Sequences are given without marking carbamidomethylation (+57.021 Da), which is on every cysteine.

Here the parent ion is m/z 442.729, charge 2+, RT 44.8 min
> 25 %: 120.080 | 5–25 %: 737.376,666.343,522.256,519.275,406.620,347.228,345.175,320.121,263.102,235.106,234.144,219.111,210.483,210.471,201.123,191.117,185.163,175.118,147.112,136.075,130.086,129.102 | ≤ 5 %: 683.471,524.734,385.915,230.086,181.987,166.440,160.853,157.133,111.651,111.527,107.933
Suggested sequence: FAFGDLSK (0.99)
Mods: none; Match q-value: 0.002; Source protein: receptor protein-tyrosine kinase (LOC116305773, A0A6P8IWU4); Protein positions: 1679-1686; Neutral mass: 883.443 Da; Order not fixed by the main ion series: G4-D5
Annotation: 120.080 is imm F, 129.102 is y1-H2O, 130.086 is y1-NH3, 147.112 is y1, 191.117 is a2, 201.123 is internal LS, 219.111 is b2, 234.144 is y2, 320.121 is internal FGD, 347.228 is y3, 519.275 is y5, 666.343 is y6, 737.376 is y7

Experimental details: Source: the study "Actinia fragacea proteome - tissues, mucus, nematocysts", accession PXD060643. Derived from Actinia fragacea. Sample conditions: extract: SDT buffer protein extract, trypsin digest. Digestion: trypsin. The instrument used was Q Exactive HF.